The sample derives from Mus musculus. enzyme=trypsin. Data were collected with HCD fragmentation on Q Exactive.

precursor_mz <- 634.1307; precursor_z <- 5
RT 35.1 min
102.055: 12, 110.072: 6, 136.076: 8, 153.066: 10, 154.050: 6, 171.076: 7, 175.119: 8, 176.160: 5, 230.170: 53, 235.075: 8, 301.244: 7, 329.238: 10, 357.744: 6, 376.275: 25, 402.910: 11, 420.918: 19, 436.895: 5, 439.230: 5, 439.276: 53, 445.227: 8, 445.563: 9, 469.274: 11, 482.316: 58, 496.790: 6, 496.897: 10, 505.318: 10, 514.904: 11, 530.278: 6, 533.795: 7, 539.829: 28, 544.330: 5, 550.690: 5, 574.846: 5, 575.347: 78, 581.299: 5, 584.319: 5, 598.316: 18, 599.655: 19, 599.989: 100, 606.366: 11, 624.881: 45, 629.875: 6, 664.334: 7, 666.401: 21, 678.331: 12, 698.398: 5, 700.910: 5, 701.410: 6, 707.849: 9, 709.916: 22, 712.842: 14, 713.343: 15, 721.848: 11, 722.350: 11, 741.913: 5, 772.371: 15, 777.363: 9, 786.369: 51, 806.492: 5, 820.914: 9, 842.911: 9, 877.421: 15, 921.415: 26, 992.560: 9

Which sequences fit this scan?
#1 (tmt)-VHTVRDEEC(cam)SELSM(ox)VADK(tmt)TEK(tmt) (prob. 99%)

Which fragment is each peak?
* 102.055 = immonium E
* 110.072 = immonium H
* 230.170 = tag ion
* 235.075 = int SM(ox)
* 301.244 = a1
* 329.238 = b1
* 376.275 = y1
* 469.274 = b6^2
* 482.316 = y4^2
* 505.318 = y2
* 533.795 = b7^2
* 539.829 = y5^2
* 544.330 = int ADK(tmt)
* 575.347 = y6^2
* 598.316 = b8^2
* 606.366 = y3
* 624.881 = y7^2
* 666.401 = y8-CH4SO^2
* 678.331 = b9^2
* 698.398 = y8^2
* 709.916 = y9-CH4SO^2
* 712.842 = b10-H2O^2
* 713.343 = b10-H2O^2+i
* 721.848 = b10^2
* 722.350 = b10^2+i
* 741.913 = y9^2
* 777.363 = b11-H2O^2
* 786.369 = b11^2
* 842.911 = b12^2
* 877.421 = b13-H2O^2

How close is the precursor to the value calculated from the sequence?
Compared with the calculated m/z (634.1324), the error amounts to -2.6 ppm.

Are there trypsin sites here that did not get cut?
Yes; the enzyme missed 2, after R5 and K18.

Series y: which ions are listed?
y1, y2, y3, y4, y5, y6, y7, y8 and y9.